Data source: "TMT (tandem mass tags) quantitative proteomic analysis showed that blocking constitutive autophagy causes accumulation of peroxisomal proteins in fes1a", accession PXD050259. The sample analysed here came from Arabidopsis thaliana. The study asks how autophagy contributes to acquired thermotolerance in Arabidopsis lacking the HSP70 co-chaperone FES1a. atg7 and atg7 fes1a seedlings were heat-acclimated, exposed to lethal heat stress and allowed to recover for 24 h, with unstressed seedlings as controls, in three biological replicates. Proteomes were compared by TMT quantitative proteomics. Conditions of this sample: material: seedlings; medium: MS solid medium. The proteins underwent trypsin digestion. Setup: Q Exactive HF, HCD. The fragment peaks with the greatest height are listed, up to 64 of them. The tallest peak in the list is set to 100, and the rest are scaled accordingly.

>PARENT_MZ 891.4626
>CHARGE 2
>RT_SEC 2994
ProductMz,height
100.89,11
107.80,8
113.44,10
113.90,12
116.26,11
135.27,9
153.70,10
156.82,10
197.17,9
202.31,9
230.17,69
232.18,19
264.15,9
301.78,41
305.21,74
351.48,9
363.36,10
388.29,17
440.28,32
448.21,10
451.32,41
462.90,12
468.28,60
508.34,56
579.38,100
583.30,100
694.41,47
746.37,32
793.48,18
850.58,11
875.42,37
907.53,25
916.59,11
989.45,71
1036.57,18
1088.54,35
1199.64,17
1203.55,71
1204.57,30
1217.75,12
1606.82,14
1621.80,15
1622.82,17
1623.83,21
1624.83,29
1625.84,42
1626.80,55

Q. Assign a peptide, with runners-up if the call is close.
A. {"[+304.2071]-YDYENVDAGK[+304.2071]": "99%"}

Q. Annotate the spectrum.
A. 451.32 -> y1, 508.34 -> y2, 579.38 -> y3, 694.41 -> y4, 793.48 -> y5, 907.53 -> y6, 1036.57 -> y7, 1199.64 -> y8, 468.28 -> b1, 583.30 -> b2, 746.37 -> b3, 875.42 -> b4, 989.45 -> b5, 1088.54 -> b6, 1203.55 -> b7, 440.28 -> a1, 305.21 -> whole tag

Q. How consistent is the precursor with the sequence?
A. Since the calculated m/z is 891.4637, the error works out to -1.2 ppm.